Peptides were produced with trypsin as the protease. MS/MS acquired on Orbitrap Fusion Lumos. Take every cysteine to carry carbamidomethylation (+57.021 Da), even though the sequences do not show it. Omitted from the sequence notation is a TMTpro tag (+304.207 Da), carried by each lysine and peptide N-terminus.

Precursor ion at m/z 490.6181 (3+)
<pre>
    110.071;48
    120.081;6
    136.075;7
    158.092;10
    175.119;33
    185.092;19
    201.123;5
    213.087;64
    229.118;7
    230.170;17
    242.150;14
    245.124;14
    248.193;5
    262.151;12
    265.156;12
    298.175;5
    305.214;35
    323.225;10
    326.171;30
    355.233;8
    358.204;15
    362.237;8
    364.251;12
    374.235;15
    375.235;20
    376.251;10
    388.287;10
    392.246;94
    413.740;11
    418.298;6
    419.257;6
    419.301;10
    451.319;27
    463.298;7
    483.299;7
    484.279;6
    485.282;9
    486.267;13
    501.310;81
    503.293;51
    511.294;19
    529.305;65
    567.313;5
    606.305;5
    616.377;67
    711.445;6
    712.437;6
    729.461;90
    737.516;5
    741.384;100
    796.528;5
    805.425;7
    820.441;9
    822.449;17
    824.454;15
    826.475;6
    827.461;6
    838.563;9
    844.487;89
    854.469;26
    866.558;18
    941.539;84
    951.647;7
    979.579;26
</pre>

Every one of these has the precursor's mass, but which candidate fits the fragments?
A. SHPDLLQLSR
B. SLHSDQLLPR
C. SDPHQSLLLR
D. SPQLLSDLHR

A.

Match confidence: confident, 99%
Assigned peaks: 175.119 [y1 +R], 262.151 [y2 +S], 375.235 [y3 +L], 503.293 [y4 +Q], 616.377 [y5 +L], 729.461 [y6 +L], 844.487 [y7 +D], 941.539 [y8 +P], 392.246 [b1 +S], 529.305 [b2 +H], 265.156 [b2(2+)], 741.384 [b4 +PD], 854.469 [b5 +L], 484.279 [b6(2+) +L], 158.092 [y1-NH3], 245.124 [y2-NH3], 358.204 [y3-NH3], 485.282 [y4-H2O], 486.267 [y4-NH3], 711.445 [y6-H2O], 712.437 [y6-NH3], 826.475 [y7-H2O], 827.461 [y7-NH3], 413.740 [y7-H2O(2+)], 511.294 [b2-H2O], 364.251 [a1], 501.310 [a2], 185.092 [int PD-CO], 201.123 [int LS], 213.087 [int PD], 229.118 [int DL], 242.150 [int LQ], 326.171 [int PDL], 355.233 [int LLQ], 567.313 [int PDLLQ], 110.071 [immonium H], 305.214 [intact tag]